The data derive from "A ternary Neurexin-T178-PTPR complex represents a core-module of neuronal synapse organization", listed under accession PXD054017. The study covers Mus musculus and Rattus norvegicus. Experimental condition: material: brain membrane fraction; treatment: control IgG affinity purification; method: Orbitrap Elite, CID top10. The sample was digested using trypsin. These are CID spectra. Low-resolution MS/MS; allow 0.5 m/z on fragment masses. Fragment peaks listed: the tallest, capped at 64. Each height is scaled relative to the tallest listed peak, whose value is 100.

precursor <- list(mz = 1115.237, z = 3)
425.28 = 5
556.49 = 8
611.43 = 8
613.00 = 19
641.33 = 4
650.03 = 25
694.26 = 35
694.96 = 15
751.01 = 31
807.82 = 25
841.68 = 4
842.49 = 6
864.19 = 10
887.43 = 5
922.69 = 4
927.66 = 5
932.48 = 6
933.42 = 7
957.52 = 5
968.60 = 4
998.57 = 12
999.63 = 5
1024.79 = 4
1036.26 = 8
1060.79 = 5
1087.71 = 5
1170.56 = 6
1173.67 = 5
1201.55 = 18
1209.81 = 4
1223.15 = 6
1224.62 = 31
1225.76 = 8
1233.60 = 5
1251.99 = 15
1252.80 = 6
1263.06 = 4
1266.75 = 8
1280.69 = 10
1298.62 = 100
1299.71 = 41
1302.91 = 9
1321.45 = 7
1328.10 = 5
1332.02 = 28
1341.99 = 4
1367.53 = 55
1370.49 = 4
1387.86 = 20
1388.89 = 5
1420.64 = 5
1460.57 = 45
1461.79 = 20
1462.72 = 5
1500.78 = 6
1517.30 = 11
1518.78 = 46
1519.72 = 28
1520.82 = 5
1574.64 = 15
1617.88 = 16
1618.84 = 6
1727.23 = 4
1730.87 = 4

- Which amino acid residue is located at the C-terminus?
  Lysine [K].

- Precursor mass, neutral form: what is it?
  It is 3342.689 Da, since (m/z − 1.00728) × 3 gives that value.

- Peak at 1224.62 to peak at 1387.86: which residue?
  The gap amounts to 163.24; the matching residue is tyrosine (Y) at residue mass 163.06.

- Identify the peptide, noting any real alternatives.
  PVDIWAC[Carbamidomethyl]GVILYILLVGYPPFWDEDQHK
Confidence: 99%

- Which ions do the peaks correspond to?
  425.28 → b(4)
611.43 → b(5)
613.00 → b(11) 2+
650.03 → y(10) 2+
751.01 → b(13) 2+
807.82 → b(14) 2+
842.49 → b(7)
864.19 → b(15) 2+
922.69 → y(15) 2+
957.52 → y(7)
998.57 → b(9)
999.63 → b(9) 13C
1060.79 → y(17) 2+
1173.67 → y(19) 2+
1201.55 → y(9)
1223.15 → y(20) 2+
1224.62 → b(11)
1225.76 → b(11) 13C
1251.99 → y(21) 2+
1280.69 → y(10)-H2O
1298.62 → y(10)
1299.71 → y(10) 13C
1332.02 → y(22) 2+
1367.53 → y(23) 2+
1387.86 → b(12)
1388.89 → b(12) 13C
1460.57 → y(24) 2+
1518.78 → y(12)
1519.72 → y(12) 13C
1574.64 → y(26) 2+
1617.88 → y(13)
1618.84 → y(13) 13C
1727.23 → b(15)
1730.87 → y(14)